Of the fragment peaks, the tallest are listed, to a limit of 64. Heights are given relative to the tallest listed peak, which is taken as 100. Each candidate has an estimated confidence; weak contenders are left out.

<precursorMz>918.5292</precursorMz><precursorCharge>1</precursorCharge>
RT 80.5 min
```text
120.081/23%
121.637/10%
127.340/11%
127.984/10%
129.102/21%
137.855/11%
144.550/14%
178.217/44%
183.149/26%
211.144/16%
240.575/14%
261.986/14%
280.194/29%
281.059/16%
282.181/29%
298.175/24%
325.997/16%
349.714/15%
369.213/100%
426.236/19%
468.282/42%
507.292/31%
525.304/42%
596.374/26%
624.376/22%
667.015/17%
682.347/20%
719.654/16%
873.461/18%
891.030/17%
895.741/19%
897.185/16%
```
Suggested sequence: SPLAVGVLY, probability 99%
Error: -0.3 ppm; Share of listed intensity explained: 42%; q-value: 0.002; Protein: Monocarboxylate transporter 9 (SLC16A9, Q7RTY1); Position in protein: 29-37; Neutral mass: 917.522 Da; Residues whose order the peaks leave open: S1-L3, L8-Y9
Peak assignments: 369.213: b4; 525.304: b6; 468.282: b5; 507.292: b6-H2O; 282.181: internal PLA; 596.374: a7; 298.175: b3; 624.376: b7

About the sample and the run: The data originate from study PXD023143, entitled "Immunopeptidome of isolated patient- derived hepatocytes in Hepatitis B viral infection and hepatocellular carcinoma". Sample origin: Homo sapiens. Sample details: extract: HLA-I bound peptides (immunoprecipitation). Proteolytic digestion was not part of the sample preparation. The peptide ions were fragmented by HCD; the mass spectrometer was Orbitrap Fusion Lumos.